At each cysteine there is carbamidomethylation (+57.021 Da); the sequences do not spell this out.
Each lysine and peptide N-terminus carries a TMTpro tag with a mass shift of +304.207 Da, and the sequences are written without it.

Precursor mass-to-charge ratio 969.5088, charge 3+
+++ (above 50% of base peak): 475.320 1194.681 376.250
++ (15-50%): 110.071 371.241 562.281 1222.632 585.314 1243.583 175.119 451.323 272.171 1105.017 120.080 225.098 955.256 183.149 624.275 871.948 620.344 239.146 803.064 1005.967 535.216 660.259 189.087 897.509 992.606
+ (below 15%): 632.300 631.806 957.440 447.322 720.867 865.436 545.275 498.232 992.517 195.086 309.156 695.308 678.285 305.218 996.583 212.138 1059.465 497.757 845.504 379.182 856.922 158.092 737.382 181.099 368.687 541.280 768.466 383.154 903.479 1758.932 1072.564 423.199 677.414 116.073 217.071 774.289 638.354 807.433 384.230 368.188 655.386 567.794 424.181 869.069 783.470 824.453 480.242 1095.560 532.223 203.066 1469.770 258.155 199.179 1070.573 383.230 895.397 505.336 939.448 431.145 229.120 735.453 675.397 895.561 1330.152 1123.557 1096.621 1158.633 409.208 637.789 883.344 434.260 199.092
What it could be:
1. AVPPNNSNAAEDDLPTVELQGVVPR	90%
Mods: only the fixed ones
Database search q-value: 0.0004
Organism: Homo sapiens
Residues whose order the peaks leave open: P3-N5, S7-L14, P15-T16, V17-E18, Q20-V22
Ion assignments: 175.119 = y1, 272.171 = y2, 371.241 = y3, 655.386 = y6, 768.466 = y7, 996.583 = y9, 1194.681 = y11, 376.250 = b1, 475.320 = b2, 783.470 = b5, 897.509 = b6, 158.092 = y1-NH3, 638.354 = y6-NH3, 447.322 = a2, 309.156 = internal-PPN, 423.199 = internal-PPNN, 624.275 = internal-PPNNSN

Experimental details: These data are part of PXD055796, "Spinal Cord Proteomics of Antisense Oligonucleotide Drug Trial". Source species: Homo sapiens. Sample conditions: run type: fraction series; material: spinal cord tissue; extract: high-pH reversed-phase peptide fraction; fraction: 60. The enzyme used for digestion was trypsin. The instrument was Orbitrap Astral, and the fragmentation method was HCD.